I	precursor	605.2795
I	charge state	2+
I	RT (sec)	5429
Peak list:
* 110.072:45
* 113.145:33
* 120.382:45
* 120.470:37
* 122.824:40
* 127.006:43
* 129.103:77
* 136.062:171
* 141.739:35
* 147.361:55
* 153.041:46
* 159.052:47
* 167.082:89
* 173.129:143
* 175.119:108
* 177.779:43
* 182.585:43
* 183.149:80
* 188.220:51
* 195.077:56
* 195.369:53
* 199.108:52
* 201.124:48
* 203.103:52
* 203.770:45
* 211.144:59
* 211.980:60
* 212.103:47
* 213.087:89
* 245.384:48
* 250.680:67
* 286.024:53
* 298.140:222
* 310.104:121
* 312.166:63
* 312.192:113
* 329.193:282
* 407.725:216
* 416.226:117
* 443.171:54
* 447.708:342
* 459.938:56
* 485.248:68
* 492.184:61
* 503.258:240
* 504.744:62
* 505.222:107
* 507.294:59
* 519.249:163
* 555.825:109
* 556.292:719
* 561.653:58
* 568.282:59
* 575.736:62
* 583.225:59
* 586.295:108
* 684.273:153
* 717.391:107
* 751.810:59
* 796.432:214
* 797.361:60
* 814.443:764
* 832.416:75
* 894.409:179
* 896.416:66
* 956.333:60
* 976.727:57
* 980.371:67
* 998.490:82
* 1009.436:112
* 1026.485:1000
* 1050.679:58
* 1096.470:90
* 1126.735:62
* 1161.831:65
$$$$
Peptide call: ISDPLTS(ph)SPGR (55%) / ISDPLT(ph)SSPGR (25%) / ISDPLTSS(ph)PGR (20%)
Precursor neutral mass: 1208.544 Da
Identified fragments under the best match: 173.13 = a2; 175.12 = y1; 201.12 = b2; 298.14 = b3-18; 312.17 = y3-17; 312.19 = internal PLT; 329.19 = y3; 416.23 = y4; 447.71 = y8^2; 485.25 = y5-98; 505.22 = y9^2; 556.29 = precursor-98^2; 583.23 = y5; 586.30 = y6-98; 684.27 = y6; 796.43 = y8-98; 797.36 = y7; 894.41 = y8; 998.49 = y10-98; 1009.44 = y9; 1096.47 = y10

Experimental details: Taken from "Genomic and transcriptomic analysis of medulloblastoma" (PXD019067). Sampled organism(s): Mus musculus. The sample: material: cerebellar neural progenitor cells (primary culture); extract: phosphopeptides. Peptides were produced with trypsin as the protease. The measurements were made on LTQ Orbitrap Elite.